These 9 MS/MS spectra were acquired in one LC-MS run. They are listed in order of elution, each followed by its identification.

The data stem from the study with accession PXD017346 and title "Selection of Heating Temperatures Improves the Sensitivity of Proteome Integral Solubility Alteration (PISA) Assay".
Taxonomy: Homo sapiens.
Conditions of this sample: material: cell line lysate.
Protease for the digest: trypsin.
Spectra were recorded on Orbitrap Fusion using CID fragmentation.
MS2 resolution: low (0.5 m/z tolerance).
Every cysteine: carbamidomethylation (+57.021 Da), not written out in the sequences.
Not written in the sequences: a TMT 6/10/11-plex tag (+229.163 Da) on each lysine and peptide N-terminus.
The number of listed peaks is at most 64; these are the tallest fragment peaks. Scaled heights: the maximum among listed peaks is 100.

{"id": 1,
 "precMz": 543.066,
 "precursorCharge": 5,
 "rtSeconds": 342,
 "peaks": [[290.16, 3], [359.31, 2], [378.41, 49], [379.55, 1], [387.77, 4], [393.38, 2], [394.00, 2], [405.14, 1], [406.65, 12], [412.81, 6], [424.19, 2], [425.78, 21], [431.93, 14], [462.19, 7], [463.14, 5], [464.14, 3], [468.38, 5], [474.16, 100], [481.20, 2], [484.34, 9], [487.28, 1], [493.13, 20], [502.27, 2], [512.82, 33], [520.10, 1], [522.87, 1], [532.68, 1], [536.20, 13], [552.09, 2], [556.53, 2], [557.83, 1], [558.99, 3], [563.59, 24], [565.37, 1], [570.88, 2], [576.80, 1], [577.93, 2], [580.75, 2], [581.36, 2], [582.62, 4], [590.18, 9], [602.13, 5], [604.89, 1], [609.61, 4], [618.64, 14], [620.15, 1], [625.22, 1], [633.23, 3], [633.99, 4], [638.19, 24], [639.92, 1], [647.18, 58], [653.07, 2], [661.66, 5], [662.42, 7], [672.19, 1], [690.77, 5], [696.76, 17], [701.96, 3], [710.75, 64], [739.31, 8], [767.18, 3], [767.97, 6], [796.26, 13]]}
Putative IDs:
1) APKPDGPGGGPGGSHMGGNYGDDR (secure, 99%)
Annotation: 474.16 [y14^3+], 710.75 [y14^2+], 647.18 [b10^2+ or y21-H2O^3+], 378.41 [b3^2+], 512.82 [b6^2+], 563.59 [y18^3+], 493.13 [y15^3+ or y9^2+], 618.64 [b9^2+], 796.26 [y7 or b14^2+], 590.18 [b8^2+], 484.34 [b5^2+], 739.31 [y6], 462.19 [y4], 290.16 [y2], 633.23 [y12^2+]

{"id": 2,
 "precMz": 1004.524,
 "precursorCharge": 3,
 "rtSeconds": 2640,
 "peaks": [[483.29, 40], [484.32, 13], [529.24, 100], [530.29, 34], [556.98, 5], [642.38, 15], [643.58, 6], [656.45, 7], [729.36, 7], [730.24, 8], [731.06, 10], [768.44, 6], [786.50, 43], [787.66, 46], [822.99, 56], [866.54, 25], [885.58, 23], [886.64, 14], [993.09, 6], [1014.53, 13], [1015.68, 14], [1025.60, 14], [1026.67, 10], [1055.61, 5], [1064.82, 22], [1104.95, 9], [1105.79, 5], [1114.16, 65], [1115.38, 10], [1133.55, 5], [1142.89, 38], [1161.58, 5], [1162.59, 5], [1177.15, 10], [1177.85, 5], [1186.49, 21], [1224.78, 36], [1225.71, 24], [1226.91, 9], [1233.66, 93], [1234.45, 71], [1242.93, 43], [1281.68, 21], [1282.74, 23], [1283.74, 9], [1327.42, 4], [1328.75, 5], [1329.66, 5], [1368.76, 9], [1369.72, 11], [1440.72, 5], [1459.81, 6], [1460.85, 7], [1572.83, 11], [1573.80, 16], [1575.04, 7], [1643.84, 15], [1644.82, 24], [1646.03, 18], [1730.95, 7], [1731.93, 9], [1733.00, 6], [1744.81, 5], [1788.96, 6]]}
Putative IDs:
1) GPVPSTSGISSEMLASGPIEVGSLPAGER (secure, 99%)
Annotation: 529.24 [y5], 786.50 [y8], 483.29 [b3], 1224.78 [y12], 530.29 [y5 isotope], 1225.71 [y12 isotope], 885.58 [y9], 1281.68 [y13], 642.38 [y6], 1643.84 [b15], 886.64 [y9 isotope], 1025.60 [b9], 1014.53 [y10], 484.32 [b3 isotope], 1572.83 [b14], 1026.67 [b9 isotope], 1731.93 [b16 isotope], 1368.76 [y14], 729.36 [y7], 1730.95 [b16], 1459.81 [b13], 643.58 [y6 isotope], 1328.75 [b12], 1329.66 [b12 isotope], 556.98 [b10^2+]

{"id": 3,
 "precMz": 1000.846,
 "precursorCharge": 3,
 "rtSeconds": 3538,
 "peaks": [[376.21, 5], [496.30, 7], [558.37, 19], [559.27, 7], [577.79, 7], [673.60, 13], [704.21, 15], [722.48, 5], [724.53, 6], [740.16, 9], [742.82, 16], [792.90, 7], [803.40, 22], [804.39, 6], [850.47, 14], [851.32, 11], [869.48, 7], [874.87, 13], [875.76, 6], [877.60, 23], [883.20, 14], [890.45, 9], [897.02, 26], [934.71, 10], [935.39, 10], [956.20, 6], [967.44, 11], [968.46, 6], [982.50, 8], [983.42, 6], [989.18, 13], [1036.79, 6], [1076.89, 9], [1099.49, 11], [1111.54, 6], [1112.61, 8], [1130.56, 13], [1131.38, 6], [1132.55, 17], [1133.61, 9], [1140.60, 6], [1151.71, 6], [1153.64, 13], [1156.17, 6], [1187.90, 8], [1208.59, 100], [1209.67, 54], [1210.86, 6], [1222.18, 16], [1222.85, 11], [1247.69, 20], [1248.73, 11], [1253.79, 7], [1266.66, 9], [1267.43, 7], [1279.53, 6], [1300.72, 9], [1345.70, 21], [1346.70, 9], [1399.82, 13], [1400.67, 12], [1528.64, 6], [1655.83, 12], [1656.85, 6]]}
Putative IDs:
1) TLNPSPAGWFVQQHPELELMSSFR (secure, 99%)
Annotation: 1208.59 [y10], 1209.67 [y10 isotope], 897.02 [b14^2+], 1345.70 [y11], 558.37 [b3], 1222.18 [y21^2+], 673.60 [y11^2+], 1399.82 [b11], 1153.64 [b9], 1400.67 [b11 isotope], 1655.83 [b13], 967.44 [b8], 1346.70 [y11 isotope], 1300.72 [b10], 1187.90 [b19^2+], 982.50 [y8], 869.48 [y7], 559.27 [b3 isotope], 496.30 [y4], 1656.85 [b13 isotope], 968.46 [b8 isotope], 724.53 [b5-H2O], 983.42 [y8 isotope], 1111.54 [y9], 722.48 [y6-H2O]

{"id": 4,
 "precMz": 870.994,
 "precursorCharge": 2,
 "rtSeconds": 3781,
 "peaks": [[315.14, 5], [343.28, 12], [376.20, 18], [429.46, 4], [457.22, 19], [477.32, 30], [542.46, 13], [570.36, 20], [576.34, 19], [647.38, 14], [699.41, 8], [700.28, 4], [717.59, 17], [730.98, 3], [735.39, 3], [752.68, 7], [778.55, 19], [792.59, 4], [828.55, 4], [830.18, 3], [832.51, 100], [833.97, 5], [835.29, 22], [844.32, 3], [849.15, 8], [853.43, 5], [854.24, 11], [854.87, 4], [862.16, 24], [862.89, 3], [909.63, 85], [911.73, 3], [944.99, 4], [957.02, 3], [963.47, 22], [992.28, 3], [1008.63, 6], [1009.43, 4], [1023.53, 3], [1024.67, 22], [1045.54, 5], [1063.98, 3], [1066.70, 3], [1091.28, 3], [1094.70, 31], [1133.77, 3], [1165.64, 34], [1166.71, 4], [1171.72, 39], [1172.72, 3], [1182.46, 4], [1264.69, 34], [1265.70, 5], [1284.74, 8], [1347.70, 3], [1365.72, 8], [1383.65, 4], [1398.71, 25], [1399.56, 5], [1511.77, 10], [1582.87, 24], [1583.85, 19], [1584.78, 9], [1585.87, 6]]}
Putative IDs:
1) LNIFDMMAVTK (secure, 99%)
Annotation: 832.51 [b5], 909.63 [y6], 1171.72 [y8], 1165.64 [b8], 1264.69 [b9], 1094.70 [b7], 477.32 [y2], 1398.71 [y10], 862.16 [precursor-H2O^2+], 963.47 [b6], 1024.67 [y7], 570.36 [b3], 576.34 [y3], 457.22 [b2], 778.55 [y5], 376.20 [y1], 717.59 [b4], 647.38 [y4], 542.46 [a3], 343.28 [b1], 699.41 [b4-H2O], 1284.74 [y9], 1365.72 [b10], 1399.56 [y10 isotope], 315.14 [a1], 1265.70 [b9 isotope], 700.28 [b4-H2O isotope], 1166.71 [b8 isotope], 429.46 [a2], 1347.70 [b10-H2O], 1172.72 [y8 isotope]

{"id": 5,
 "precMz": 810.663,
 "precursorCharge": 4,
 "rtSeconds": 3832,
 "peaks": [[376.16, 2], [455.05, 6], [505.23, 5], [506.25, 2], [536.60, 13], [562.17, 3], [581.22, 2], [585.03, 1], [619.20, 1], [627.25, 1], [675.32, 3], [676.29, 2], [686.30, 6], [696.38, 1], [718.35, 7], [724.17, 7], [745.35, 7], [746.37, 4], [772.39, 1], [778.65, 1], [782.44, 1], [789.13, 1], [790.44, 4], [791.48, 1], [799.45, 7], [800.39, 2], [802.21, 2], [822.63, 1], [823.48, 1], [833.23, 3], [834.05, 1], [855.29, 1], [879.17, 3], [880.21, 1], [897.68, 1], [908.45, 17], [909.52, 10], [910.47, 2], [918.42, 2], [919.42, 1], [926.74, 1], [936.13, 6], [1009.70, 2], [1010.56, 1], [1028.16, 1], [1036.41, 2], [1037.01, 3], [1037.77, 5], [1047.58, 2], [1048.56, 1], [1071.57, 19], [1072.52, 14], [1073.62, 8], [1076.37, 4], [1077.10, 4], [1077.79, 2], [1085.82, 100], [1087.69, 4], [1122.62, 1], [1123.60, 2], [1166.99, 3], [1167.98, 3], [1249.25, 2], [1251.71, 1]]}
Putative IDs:
1) ESGLEYYPPSQYLLPILEQDGIENSR (secure, 99%)
Annotation: 1071.57 [b7], 908.45 [b6], 1072.52 [b7 isotope], 536.60 [b7^2+], 909.52 [b6 isotope], 745.35 [b5], 505.23 [y4], 746.37 [b5 isotope], 1037.01 [y18^2+], 675.32 [y6], 879.17 [b13^2+], 1047.58 [y9], 506.25 [y4 isotope], 676.29 [y6 isotope], 1048.56 [y9 isotope]

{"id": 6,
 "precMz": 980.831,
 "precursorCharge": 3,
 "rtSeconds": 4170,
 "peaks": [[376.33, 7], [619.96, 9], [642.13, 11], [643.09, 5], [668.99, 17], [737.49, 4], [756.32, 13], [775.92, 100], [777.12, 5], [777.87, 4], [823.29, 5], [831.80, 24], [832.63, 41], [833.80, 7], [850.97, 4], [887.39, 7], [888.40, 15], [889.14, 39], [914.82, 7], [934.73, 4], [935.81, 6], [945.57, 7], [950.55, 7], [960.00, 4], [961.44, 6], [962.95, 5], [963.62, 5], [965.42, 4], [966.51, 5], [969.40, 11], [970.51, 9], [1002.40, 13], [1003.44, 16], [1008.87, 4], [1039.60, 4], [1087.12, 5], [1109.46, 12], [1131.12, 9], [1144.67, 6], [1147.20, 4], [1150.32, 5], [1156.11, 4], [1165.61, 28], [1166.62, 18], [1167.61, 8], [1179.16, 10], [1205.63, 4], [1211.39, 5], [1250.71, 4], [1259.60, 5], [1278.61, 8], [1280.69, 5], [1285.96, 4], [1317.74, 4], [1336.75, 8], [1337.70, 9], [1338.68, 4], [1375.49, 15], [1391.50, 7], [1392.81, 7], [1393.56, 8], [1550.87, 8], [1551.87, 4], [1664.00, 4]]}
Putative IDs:
1) LPALLDEQQVNVLLYDMNGCYSR (probable, 90%)
Annotation: 775.92 [b12^2+], 1165.61 [y9], 831.80 [b13^2+], 1166.62 [y9 isotope], 668.99 [b10^2+], 888.40 [b14^2+], 756.32 [y6], 1002.40 [y8], 1109.46 [b8], 642.13 [y5], 1336.75 [b10], 1278.61 [y10], 887.39 [y7], 1391.50 [y11], 643.09 [y5 isotope], 963.62 [b7-H2O], 737.49 [b5]

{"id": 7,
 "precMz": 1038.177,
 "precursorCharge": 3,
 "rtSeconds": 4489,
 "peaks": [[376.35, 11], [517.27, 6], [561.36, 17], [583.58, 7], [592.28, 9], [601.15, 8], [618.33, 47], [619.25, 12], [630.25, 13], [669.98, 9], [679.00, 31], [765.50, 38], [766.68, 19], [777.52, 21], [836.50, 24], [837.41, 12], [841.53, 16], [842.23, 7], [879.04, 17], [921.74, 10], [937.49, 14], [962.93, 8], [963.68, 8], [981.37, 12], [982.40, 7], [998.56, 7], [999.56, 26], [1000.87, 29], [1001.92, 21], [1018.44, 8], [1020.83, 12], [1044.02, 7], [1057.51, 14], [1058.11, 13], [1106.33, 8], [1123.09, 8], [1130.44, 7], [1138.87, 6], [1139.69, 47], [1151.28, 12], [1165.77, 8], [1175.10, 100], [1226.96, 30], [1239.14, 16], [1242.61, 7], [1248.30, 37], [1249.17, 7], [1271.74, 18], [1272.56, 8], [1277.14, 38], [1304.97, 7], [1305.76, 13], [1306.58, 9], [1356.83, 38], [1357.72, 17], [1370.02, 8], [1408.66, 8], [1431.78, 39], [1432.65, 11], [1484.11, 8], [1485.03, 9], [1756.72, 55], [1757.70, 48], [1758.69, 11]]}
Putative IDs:
1) MGVLFCSSCCPDLPFIYAFGGQK (secure, 99%)
Annotation: 1756.72 [b13], 1757.70 [b13 isotope], 618.33 [y4], 1431.78 [b10], 765.50 [y5], 1356.83 [y10], 1248.30 [b19^2+], 679.00 [y10^2+], 1000.87 [b15^2+], 999.56 [y7], 836.50 [y6], 777.52 [b5], 766.68 [y5 isotope], 1271.74 [b9], 561.36 [y3], 1357.72 [y10 isotope], 879.04 [b13^2+], 841.53 [y13^2+], 1239.14 [b19-H2O^2+], 937.49 [b6], 1057.51 [b16^2+], 837.41 [y6 isotope], 619.25 [y4 isotope], 376.35 [y1], 1432.65 [b10 isotope], 921.74 [y14^2+], 1272.56 [b9 isotope], 1165.77 [b18-H2O^2+], 1304.97 [b21^2+], 517.27 [b3], 1138.87 [b17^2+]

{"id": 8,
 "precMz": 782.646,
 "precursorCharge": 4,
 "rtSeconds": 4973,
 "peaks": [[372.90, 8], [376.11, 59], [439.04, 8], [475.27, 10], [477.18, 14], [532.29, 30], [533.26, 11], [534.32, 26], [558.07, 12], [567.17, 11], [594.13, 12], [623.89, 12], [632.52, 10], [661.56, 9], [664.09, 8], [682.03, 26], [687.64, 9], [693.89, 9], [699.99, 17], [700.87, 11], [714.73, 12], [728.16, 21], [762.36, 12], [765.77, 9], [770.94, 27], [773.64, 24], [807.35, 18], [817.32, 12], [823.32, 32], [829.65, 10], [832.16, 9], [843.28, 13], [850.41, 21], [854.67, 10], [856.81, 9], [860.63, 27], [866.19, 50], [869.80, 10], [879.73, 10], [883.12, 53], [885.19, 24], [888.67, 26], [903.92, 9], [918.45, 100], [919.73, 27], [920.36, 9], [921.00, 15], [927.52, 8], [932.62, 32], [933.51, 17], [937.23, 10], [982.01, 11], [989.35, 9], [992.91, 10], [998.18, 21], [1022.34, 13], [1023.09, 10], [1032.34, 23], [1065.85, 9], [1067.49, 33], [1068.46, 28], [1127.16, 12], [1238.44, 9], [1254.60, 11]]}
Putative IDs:
1) FEDWLM[Oxidation]PILDQMVMEQNTEGVK (secure, 98%)
Annotation: 376.11 [y1], 883.12 [b12^2+], 1067.49 [b6], 932.62 [b13^2+], 532.29 [y3], 1068.46 [b6 isotope], 998.18 [b14^2+], 807.35 [b4], 817.32 [b11^2+], 762.36 [y5], 533.26 [y3 isotope], 475.27 [y2], 661.56 [y4], 920.36 [b5]

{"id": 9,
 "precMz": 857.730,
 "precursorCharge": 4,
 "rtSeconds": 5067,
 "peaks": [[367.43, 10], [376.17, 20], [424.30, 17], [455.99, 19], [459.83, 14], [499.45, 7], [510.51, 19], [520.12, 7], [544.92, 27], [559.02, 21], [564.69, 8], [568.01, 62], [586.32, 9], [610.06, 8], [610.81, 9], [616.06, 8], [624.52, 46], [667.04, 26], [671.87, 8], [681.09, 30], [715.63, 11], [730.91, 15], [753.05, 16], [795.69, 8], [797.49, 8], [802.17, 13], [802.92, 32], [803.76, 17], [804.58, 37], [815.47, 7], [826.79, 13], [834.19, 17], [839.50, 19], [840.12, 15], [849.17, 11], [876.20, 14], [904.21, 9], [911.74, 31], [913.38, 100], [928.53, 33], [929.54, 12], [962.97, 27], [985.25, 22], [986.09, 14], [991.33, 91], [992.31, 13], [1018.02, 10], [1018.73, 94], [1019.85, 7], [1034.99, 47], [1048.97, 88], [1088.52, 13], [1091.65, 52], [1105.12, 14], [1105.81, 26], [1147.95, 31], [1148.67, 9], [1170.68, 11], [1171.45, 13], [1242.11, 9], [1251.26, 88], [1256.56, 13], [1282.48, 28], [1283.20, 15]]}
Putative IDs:
1) GGIEQTICMLDGVFAFVLLDTANKK (secure, 99%)
Annotation: 913.38 [y12^2+], 991.33 [y14^2+], 1048.97 [y15^2+], 568.01 [y6^2+], 1034.99 [b17^2+], 624.52 [y7^2+], 928.53 [b7], 1147.95 [b19^2+], 911.74 [b15^2+], 681.09 [y8^2+], 962.97 [y13^2+], 985.25 [b16^2+], 376.17 [y1], 839.50 [y11^2+], 510.51 [y5^2+], 424.30 [y3^2+], 753.05 [b12^2+], 459.83 [y4^2+], 876.20 [b14^2+], 1105.12 [y16^2+], 1088.52 [b8], 929.54 [b7 isotope], 1170.68 [y17^2+], 367.43 [y2^2+], 904.21 [y12-H2O^2+], 586.32 [b4], 797.49 [b6-H2O], 815.47 [b6]